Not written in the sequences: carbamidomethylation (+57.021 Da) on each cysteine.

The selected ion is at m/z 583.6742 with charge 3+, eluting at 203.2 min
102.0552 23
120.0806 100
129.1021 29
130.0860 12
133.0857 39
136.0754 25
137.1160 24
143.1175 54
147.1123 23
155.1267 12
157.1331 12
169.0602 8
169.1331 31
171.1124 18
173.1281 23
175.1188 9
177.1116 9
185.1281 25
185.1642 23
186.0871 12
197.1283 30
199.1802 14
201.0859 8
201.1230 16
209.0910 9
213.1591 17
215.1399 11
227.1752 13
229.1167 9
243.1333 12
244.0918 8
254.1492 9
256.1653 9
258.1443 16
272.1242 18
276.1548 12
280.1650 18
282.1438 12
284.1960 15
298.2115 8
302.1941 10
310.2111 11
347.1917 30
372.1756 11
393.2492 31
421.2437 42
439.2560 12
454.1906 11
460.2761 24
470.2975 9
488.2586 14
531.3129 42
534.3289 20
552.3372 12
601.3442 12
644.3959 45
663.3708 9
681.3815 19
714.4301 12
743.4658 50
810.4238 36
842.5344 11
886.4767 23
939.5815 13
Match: EPVLLEEPVVLALAEK - confident
Mods: none | Precursor mass error: +2.1 ppm | Intensity explained: 43% | Observed mass: 1748.001 Da | Stretches of unproven order: E1-L4
Peak assignments: 147.1123 is y1, 276.1548 is y2, 347.1917 is y3, 460.2761 is y4, 531.3129 is y5, 644.3959 is y6, 743.4658 is y7, 842.5344 is y8, 939.5815 is y9, 470.2975 is y9++, 439.2560 is b4, 552.3372 is b5, 681.3815 is b6, 810.4238 is b7, 129.1021 is y1-H2O, 130.0860 is y1-NH3, 258.1443 is y2-H2O, 209.0910 is b2-H2O, 421.2437 is b4-H2O, 534.3289 is b5-H2O, 663.3708 is b6-H2O, 102.0552 is a1, 256.1653 is internal-ALA, 284.1960 is internal-VLA, 298.2115 is internal-LAL, 310.2111 is internal-PVL, 372.1756 is internal-LEE

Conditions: The sample material stems from Homo sapiens. The sample: material: breast tumour tissue (FFPE) spiked with super-SILAC mix. Frag. method: HCD.